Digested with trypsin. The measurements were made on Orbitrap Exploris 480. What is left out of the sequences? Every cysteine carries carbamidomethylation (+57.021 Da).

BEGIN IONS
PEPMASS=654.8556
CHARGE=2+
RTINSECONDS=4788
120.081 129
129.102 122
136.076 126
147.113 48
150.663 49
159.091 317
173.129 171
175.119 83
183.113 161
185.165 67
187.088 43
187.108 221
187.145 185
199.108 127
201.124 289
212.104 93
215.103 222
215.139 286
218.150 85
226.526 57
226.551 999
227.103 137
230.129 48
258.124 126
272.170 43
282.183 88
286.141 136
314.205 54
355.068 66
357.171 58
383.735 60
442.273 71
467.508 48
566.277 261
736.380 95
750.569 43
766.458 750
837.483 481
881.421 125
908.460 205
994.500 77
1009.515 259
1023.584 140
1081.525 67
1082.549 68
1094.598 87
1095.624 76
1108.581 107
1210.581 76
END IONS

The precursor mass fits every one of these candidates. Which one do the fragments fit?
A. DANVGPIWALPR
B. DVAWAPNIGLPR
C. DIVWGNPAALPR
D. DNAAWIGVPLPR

The peptide is DVAWAPNIGLPR (B).

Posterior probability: 99%
Ions assigned:
159.091	immonium W
175.119	y1
187.108	a2
215.103	b2
272.170	y2
286.141	b3
383.735	y7++
442.273	y4
766.458	y7
837.483	y8
1023.584	y9
1094.598	y10